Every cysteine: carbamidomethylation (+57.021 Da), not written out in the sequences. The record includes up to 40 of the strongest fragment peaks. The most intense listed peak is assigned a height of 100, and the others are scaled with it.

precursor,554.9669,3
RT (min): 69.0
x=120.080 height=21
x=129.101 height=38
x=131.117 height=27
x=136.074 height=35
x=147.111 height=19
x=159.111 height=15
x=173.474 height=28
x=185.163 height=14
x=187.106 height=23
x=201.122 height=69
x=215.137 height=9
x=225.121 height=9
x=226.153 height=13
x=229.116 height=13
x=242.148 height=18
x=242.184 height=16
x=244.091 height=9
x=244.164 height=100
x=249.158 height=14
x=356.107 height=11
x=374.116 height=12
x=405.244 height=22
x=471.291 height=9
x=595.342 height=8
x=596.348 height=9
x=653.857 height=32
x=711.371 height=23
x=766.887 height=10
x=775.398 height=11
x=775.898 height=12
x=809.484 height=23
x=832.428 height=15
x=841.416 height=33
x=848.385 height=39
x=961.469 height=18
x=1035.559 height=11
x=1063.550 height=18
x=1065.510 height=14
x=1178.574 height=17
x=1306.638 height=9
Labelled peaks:
  147.111 y1
  244.164 y2
  653.857 y11^2
  711.371 y12^2
  775.398 y13^2
  242.148 b2
  1306.638 b11
  129.101 y1-H2O
  226.153 y2-H2O
  766.887 y13-NH3^2
  225.121 b2-NH3
  120.080 immonium F
  136.074 immonium Y
  775.898 y13^2+i
Candidate sequences:
1) LQDPLRESFGYIPK - 0.90
Mods: none
Calculated mass: 1661.8777 Da
Precursor mass error: +0.7 ppm
Organism: Labeo rohita

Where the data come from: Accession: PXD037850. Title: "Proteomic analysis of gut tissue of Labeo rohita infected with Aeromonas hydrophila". The sample was sourced from Labeo rohita. SDS lysis, FASP trypsin digestion, C18 tip cleanup; 1 ug peptides on Easy-nLC 1200 with Orbitrap Fusion, 120 min gradient, DDA, label-free quantification. Proteins were subjected to digestion with trypsin. These are HCD spectra acquired on Orbitrap Fusion.